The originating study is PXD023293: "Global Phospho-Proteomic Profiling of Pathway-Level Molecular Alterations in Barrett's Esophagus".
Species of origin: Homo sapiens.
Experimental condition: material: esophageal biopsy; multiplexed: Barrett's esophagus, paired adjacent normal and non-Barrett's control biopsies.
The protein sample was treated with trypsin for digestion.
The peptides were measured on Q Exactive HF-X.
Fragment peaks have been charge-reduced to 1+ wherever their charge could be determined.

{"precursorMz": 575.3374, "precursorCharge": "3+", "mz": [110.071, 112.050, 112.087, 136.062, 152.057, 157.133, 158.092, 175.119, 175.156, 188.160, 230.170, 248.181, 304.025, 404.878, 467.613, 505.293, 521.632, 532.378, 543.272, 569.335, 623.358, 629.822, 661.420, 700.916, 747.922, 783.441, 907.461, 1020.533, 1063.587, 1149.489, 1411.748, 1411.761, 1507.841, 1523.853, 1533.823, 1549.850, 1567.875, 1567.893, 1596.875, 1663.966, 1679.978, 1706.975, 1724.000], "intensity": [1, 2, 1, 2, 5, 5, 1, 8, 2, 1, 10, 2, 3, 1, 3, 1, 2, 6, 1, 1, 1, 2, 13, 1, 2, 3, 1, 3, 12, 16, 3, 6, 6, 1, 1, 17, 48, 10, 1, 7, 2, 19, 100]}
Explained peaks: 175.119 = y_1 +R, 532.378 = y_2 +K[+229.1629], 661.420 = y_3 +E, 1063.587 = b_5, 158.092 = y_1-17, 623.358 = y_6-17^2, 569.335 = prec-18^3, 1724.000 = prec, 112.087 = immonium R-17, 230.170 = whole tag
Peptide: [+229.1629]-TMK[+229.1629]EDEK[+229.1629]R (prob. 0.90)
Monoisotopic mass: 1722.9907 Da | Error: -0.2 ppm | Matched intensity: 45% | Cleavages seen: 3 of 7 | Protein's organism: Homo sapiens